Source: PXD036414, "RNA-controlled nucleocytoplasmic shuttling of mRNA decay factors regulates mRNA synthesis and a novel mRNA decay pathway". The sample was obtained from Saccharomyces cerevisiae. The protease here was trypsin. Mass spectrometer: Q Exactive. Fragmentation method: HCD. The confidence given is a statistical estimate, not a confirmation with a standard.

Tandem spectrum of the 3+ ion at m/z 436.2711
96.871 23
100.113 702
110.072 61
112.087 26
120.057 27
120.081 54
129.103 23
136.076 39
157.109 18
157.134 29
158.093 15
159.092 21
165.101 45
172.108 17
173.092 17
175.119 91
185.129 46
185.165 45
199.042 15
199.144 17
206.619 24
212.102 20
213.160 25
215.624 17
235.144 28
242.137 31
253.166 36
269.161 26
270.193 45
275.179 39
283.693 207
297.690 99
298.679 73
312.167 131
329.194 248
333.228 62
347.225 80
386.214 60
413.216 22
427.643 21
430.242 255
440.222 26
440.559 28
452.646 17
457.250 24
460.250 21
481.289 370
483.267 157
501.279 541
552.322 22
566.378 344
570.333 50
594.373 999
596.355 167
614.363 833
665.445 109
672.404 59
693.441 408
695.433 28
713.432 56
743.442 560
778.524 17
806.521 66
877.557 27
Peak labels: 175.119 -> y1, 329.194 -> y3, 165.101 -> y3 2+, 430.242 -> y4, 215.624 -> y4 2+, 501.279 -> y5, 614.363 -> y6, 713.432 -> y7, 270.193 -> b2, 481.289 -> b4, 594.373 -> b5, 297.690 -> b5 2+, 693.441 -> b6, 347.225 -> b6 2+, 806.521 -> b7, 877.557 -> b8, 157.109 -> y1-H2O, 158.093 -> y1-NH3, 312.167 -> y3-NH3, 413.216 -> y4-NH3, 206.619 -> y4-H2O 2+, 483.267 -> y5-H2O, 242.137 -> y5-H2O 2+, 596.355 -> y6-H2O, 298.679 -> y6-H2O 2+, 253.166 -> b2-NH3, 566.378 -> a5, 665.445 -> a6, 157.134 -> internal IA-CO, 173.092 -> internal AT, 185.129 -> internal IA, 185.165 -> internal IV-CO, 212.102 -> internal PN, 213.160 -> internal IV, 112.087 -> R-NH3 immonium
Suggested sequence: LRPNIVIATPGR (confidence 0.99)
Mods: none
Precursor mass error: +2.6 ppm
Backbone bonds with an ion: 8 of 11
Protein's organism: Saccharomyces cerevisiae
Precursor neutral mass: 1305.791 Da